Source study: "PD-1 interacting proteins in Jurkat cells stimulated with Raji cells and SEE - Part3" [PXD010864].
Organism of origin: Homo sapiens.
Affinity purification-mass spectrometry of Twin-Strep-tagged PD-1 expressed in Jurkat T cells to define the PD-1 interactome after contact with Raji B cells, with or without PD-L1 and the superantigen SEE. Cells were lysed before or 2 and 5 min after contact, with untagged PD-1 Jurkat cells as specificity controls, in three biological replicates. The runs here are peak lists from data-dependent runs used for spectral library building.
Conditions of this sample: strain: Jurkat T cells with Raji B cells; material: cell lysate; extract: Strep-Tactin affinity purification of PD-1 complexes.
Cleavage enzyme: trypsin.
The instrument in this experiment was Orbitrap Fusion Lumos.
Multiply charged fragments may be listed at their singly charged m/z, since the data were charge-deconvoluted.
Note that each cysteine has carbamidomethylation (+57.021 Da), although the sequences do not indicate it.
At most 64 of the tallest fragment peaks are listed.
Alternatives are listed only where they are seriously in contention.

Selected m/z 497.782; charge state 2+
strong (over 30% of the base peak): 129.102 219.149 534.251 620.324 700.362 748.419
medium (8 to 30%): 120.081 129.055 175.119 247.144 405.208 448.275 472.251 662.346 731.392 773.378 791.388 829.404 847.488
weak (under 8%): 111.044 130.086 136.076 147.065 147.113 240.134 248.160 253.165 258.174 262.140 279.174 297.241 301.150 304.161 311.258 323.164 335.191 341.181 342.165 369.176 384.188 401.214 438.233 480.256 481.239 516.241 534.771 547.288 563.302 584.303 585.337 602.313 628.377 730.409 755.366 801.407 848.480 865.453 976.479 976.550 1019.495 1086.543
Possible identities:
1) FVKGDISTK, probability 99%
Matched intensity: 49%
Source protein: Propionyl-CoA carboxylase alpha chain, mitochondrial (PCCA, P05165)
Protein positions: 494-502
Observed mass: 993.549 Da
Peak identities: 120.081 imm(F) | 129.102 y1-H2O | 130.086 y1-NH3 | 147.113 y1 | 219.149 a2 | 247.144 b2 | 248.160 y2 | 301.150 KGD internal | 335.191 y3 | 448.275 y4 | 547.288 b5 | 563.302 y5 | 602.313 y6-H2O | 620.324 y6 | 730.409 y7-H2O | 731.392 y7-NH3 | 748.419 y7 | 847.488 y8